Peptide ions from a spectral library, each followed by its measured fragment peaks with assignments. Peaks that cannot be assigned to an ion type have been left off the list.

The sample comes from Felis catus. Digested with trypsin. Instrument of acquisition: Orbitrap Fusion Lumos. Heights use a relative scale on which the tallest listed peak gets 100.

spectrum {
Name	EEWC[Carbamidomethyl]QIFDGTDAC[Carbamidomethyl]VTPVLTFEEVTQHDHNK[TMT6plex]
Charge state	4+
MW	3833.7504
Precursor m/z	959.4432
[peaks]
120.0802 <14>[imm. F]  133.0424 <19>[imm. C(cam)]  159.0910 <30>[imm. W]  169.1328 <32>[PV-CO internal]  197.1276 <35>[PV internal]  230.1692 <16>[whole tag]  259.0915 <17>[b2+]  289.0955 <21>[C[Carbamidomethyl]Q internal]  298.1750 <12>[VTP internal]  310.2115 <19>[PVL internal]
347.1163 <12>[WC[Carbamidomethyl] internal]  361.1531 <10>[C[Carbamidomethyl]VT internal]  376.2747 <15>[y1+]  411.2588 <13>[TPVL internal]  427.1599 <17>[b3-H2O+]  475.1746 <20>[WC[Carbamidomethyl]Q internal]  490.3171 <24>[y2+]  554.7875 <15>[y7++]  627.3758 <56>[y3+]  668.8420 <15>[y9++]
733.2592 <13>[b5+]  733.3625 <16>[y10++]  742.4020 <32>[y4+]  806.8961 <34>[y11++]  828.3314 <14>[b6-H2O+]  846.3425 <24>[b6+]  857.4205 <58>[y12++]  879.4597 <51>[y5+]  913.9622 <58>[y13++]  963.4947 <12>[y14++]
1003.0175 <13>[y15-H2O++]  1007.5167 <14>[y6+]  1012.0215 <100>[y15++]  1062.5457 <34>[y16++]  1108.5653 <41>[y7+]  1207.6331 <17>[y8+]  1336.6719 <14>[y9+]  1465.7174 <12>[y10+]
}
How sure: very high, 99%